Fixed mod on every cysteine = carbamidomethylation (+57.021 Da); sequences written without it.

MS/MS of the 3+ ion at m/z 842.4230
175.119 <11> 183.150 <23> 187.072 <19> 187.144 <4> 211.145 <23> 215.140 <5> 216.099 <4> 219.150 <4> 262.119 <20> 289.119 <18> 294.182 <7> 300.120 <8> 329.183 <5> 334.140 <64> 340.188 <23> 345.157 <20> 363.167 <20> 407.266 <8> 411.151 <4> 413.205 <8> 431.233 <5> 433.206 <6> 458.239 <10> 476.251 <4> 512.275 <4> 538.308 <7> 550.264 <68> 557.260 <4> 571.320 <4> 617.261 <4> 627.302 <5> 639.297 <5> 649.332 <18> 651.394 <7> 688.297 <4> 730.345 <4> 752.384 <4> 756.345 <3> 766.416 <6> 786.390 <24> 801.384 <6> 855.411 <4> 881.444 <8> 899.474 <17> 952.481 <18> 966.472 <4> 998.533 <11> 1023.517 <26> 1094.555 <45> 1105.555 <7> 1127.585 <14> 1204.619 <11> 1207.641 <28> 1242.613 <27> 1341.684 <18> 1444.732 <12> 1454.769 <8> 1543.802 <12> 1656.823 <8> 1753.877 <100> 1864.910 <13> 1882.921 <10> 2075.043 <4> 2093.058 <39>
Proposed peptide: DAFVPLEPSDLVDEVLHVPYDR
Probability: 0.99
Theoretical neutral mass: 2524.2486 Da
Explained intensity: 60%
Bonds covered: 15 of 21
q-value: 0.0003
Source protein: PRC-barrel domain protein (SRIMR7_35885, A0ABY3ZB54)
Position in protein: 51-72
Neutral mass: 2524.247 Da
Peak assignments: 175.12 is y1 +R | 550.26 is y4 +PYD | 649.33 is y5 +V | 786.39 is y6 +H | 899.47 is y7 +L | 1127.59 is y9 +EV | 1242.61 is y10 +D | 1341.68 is y11 +V | 1454.77 is y12 +L | 1656.82 is y14 +SD | 1753.88 is y15 +P | 1882.92 is y16 +E | 2093.06 is y18 +PL | 187.07 is b2 +DA | 334.14 is b3 +F | 433.21 is b4 +V | 1864.91 is y16-18 | 2075.04 is y18-18 | 183.15 is internal PL-28 | 211.15 is internal PL | 300.12 is internal PSD | 340.19 is internal PLE | 413.21 is internal PSDL | 512.28 is internal PSDLV | 627.30 is internal PSDLVD | 639.30 is internal PLEPSD

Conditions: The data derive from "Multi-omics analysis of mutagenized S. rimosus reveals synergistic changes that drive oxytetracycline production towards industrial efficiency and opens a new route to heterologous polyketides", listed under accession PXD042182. Sample origin: Streptomyces rimosus subsp. rimosus. Recorded for this sample: material: cells. Protease: trypsin. Mass spectrometer used: Q Exactive HF. Peaks come from MaxQuant's processed lists, in which most multiply charged fragments are given as 1+.